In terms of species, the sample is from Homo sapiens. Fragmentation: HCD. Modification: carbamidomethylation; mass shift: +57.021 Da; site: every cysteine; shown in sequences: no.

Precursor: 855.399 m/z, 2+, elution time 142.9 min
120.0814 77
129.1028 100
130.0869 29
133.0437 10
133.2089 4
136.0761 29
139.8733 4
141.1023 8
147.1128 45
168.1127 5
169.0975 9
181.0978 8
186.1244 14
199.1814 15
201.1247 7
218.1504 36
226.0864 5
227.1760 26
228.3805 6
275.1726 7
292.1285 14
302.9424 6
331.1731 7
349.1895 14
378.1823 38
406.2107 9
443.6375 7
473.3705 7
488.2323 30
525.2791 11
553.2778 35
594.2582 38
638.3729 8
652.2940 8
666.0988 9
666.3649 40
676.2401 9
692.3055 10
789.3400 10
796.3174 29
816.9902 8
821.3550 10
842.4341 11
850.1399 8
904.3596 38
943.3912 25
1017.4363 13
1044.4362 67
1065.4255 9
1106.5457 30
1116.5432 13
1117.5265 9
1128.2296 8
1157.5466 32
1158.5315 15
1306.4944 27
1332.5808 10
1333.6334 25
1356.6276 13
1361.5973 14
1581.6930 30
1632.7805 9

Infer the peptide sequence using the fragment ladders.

The precursor has m/z 855.399 and charge 2+, which gives a neutral mass of 1708.783 Da.

y ions in order from the C-terminus, measured from water plus a proton (19.018):
y1 147.1128: +128.0950 = K
y2 218.1504: +71.0376 = A
y3 378.1823: +160.0319 = C(+57.02)
y5 594.2582: +216.0759 = a gap (could be D + T, or E + S, in either order)
y7 796.3174: +202.0592 = a gap (could be A + M, or D + S, in either order)
y8 943.3912: +147.0738 = F
y9 1044.4362: +101.0450 = T
y? 1361.5973: +317.1611 = a gap of unknown composition
y? 1581.6930: +220.0957 = a gap (could be G + Y, in either order)
From the last y ion up to MH+: 128.10 = K

The b ladder begins at 1.007 (a proton) and is read from the N-terminus:
b2 186.1244: +185.1171 = a gap (could be G + K, in either order)
b3 349.1895: +163.0651 = Y
b4 406.2107: +57.0212 = G
b5 553.2778: +147.0671 = F
b6 666.3649: +113.0871 = L/I
b? 1116.5432: +450.1783 = a gap of unknown composition

Across the two ladders, b 186.1244 to the complement of y 1581.6930: 57.02 = G

From these steps alone: KGYGFLTF[gap 202.0592][gap 216.0759]CAK. Any L could be I.

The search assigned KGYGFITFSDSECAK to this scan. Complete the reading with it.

SD accounts for the 202.0592 gap (calc. 202.059).
SE accounts for the 216.0759 gap (calc. 216.075).
Total: 1708.777 Da calculated, 1708.783 Da from the precursor.

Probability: 99%
Annotated peaks:
immonium F 120.0814
y(1)-H2O 129.1028
y(1)-NH3 130.0869
immonium C(cam) 133.0437
immonium Y 136.0761
y(1) 147.1128
b(2)-H2O 168.1127
b(2)-NH3 169.0975
b(2) 186.1244
y(2)-NH3 201.1247
y(2) 218.1504
b(3)-H2O 331.1731
b(3) 349.1895
y(3) 378.1823
b(4) 406.2107
b(5) 553.2778
y(5) 594.2582
a(6) 638.3729
b(6) 666.3649
y(7) 796.3174
y(8) 943.3912
y(9) 1044.4362
b(10) 1116.5432
y(12) 1361.5973
y(14) 1581.6930